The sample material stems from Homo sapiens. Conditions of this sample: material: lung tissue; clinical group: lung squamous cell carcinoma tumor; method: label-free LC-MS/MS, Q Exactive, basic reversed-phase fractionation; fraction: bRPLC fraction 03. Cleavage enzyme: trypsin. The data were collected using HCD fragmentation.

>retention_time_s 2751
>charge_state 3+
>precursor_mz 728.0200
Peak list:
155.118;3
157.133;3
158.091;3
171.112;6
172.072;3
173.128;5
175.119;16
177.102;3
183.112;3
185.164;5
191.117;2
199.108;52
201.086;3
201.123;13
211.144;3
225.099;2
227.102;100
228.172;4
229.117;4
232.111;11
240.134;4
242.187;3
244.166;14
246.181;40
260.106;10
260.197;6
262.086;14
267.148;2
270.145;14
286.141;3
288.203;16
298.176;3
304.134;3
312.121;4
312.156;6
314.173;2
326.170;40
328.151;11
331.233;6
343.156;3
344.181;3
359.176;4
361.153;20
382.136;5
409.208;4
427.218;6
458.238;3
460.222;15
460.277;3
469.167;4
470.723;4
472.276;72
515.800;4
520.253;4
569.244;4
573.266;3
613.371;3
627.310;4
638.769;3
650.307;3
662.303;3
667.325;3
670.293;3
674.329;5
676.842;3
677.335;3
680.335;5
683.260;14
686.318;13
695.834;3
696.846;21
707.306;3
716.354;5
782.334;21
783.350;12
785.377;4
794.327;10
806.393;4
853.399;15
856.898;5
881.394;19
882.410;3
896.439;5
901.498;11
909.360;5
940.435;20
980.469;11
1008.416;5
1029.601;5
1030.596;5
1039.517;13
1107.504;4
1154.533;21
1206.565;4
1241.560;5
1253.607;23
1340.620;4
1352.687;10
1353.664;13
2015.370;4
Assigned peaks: y2 (246.181), y4 (472.276), y6 (716.354), y7 (853.399), y8 (940.435), y8(2+) (470.723), y9 (1039.517), y9(2+) (520.253), y10 (1154.533), y11 (1253.607), y11(2+) (627.310), y12 (1352.687), y12(2+) (676.842), y14(2+) (806.393), y15(2+) (856.898), y2-H2O (228.172), a3 (343.156), internal-VVD (314.173), internal-PEV (326.170), internal-C[Carbamidomethyl]VV (359.176), internal-VTC[Carbamidomethyl] (361.153), internal-HED (382.136), internal-PEVT (427.218), internal-VTC[Carbamidomethyl]V (460.222), internal-SHED (469.167), internal-PEVTC[Carbamidomethyl]V (686.318)
Possible peptides:
1. [Carbamyl]-TPEVTC[Carbamidomethyl]VVVDVSHEDPEVK, good
PTMs: carbamylation on the N-terminus and carbamidomethylation on C6; Calculated monoisotopic mass: 2181.0260 Da; Share of listed intensity explained: 37%; Cleavages seen: 11 of 18; Precursor neutral mass: 2181.038 Da; Residues the ladder does not order: T1-V4, C6-V7, E14-D15, P16-E17, V18-K19